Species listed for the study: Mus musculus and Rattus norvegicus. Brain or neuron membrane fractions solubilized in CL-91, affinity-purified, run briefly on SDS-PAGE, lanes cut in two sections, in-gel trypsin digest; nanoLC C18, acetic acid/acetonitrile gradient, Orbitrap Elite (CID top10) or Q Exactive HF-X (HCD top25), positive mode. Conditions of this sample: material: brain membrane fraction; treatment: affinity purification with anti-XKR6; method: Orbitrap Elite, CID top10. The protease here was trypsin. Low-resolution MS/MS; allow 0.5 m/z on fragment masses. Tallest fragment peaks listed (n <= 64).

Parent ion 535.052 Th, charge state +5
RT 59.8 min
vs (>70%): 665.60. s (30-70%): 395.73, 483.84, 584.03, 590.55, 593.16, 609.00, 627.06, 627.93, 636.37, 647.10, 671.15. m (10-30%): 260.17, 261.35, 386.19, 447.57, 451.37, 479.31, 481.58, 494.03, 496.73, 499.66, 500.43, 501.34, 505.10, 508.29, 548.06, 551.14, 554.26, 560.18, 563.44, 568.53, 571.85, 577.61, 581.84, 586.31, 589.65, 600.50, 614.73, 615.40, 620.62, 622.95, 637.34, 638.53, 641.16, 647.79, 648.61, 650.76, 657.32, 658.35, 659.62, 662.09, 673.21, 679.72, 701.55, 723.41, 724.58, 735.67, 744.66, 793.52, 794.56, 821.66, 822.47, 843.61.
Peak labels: 636.37 is y5, 584.03 is y11^2, 593.16 is b9^2, 260.17 is y2, 723.41 is y6, 744.66 is y14^2 or b12-18^2, 451.37 is b7^2, 637.34 is y5 13C, 657.32 is y12^2
Putative peptide: NHHVHLYPWSSFDGAEASNFDIK
Estimated confidence: confident, 99%
Elemental formula: C122H167N33O36
Share of listed intensity explained: 16%
Bond coverage: 7 of 22
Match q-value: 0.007
From protein: Serine/threonine-protein kinase MRCK beta (Cdc42bpb, Q7TT50)
Protein's organism: Mus musculus
Precursor neutral mass: 2670.224 Da
Order not shown by the fragments: N1-Y7, P8-W9, D13-A17, N19-D21, I22-K23